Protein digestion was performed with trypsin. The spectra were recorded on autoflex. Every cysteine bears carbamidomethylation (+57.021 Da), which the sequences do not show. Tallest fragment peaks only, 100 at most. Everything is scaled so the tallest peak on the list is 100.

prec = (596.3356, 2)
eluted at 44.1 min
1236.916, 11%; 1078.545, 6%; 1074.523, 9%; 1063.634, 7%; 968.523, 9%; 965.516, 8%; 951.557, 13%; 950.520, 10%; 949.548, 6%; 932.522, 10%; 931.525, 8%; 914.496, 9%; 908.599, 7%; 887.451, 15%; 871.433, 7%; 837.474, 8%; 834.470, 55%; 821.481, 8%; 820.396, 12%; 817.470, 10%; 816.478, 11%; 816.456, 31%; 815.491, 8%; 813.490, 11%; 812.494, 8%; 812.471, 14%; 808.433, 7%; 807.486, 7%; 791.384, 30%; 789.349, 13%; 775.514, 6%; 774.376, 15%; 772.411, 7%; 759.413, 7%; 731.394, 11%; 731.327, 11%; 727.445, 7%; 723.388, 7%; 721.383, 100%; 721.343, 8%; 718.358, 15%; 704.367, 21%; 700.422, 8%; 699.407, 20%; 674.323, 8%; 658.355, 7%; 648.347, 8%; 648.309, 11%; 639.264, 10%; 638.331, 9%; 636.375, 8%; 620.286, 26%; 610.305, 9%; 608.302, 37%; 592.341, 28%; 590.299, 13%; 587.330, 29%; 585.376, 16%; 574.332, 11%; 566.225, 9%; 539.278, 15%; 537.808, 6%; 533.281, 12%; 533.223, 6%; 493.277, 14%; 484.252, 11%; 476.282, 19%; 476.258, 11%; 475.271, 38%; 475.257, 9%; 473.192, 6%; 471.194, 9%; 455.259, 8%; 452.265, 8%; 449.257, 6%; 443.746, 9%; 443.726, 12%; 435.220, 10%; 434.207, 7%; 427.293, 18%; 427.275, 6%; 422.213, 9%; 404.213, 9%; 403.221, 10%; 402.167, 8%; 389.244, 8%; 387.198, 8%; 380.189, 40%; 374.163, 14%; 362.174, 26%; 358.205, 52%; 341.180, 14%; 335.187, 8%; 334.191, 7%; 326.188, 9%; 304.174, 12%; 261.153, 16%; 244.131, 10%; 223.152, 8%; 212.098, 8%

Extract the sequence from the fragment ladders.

The neutral mass calculated from the precursor m/z 596.3356 and charge 2+ is 1190.657 Da.

Start at 19.018 (water plus a proton) and follow the y series from the C-terminus:
y2 261.153: +242.135 = possibly E + L/I, or K + N (order not shown)
y3 358.205: +97.052 = P
y 699.407: +341.202 = residues not identified by this step
y 812.494: +113.087 = L/I
y 949.548: +137.054 = H
The last y ion falls 242.12 short of MH+, which corresponds to possibly E + L/I, or N + Q (order not shown)

Stepping through the b ions from the N-terminus, beginning from a proton (1.007):
b 380.189: +379.182 = residues not identified by this step
b 493.277: +113.088 = L/I
b 608.302: +115.025 = perhaps D
b 721.383: +113.081 = L/I
b 834.470: +113.087 = L/I
b 931.525: +97.055 = P
The gap from the last b ion to the whole peptide (MH+, less water) is 242.13, which corresponds to possibly E + L/I, or K + N (order not shown)

What the steps support is [242.12]HL[115.025]LLP[242.135]; they leave the rest open. Read L as L or I.

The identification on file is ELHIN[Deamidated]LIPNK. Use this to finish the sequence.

242.12: EL, 242.127 by calculation
115.025: N[Deamidated], 115.027 by calculation
242.135: NK, 242.138 by calculation
Whole peptide: calculated 1190.666 Da, measured 1190.657.

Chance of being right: 0.99
Fragment assignments: [(244.131, "y(2)-NH3"), (261.153, "y(2)"), (341.180, "y(3)-NH3"), (358.205, "y(3)"), (380.189, "b(3)"), (475.271, "y(8)++"), (493.277, "b(4)"), (587.330, "prec-H2O++"), (590.299, "b(5)-H2O"), (608.302, "b(5)"), (699.407, "y(6)"), (704.367, "b(6)-NH3"), (721.383, "b(6)"), (812.494, "y(7)"), (816.456, "b(7)-H2O"), (834.470, "b(7)"), (914.496, "b(8)-NH3"), (931.525, "b(8)"), (932.522, "y(8)-NH3"), (949.548, "y(8)")]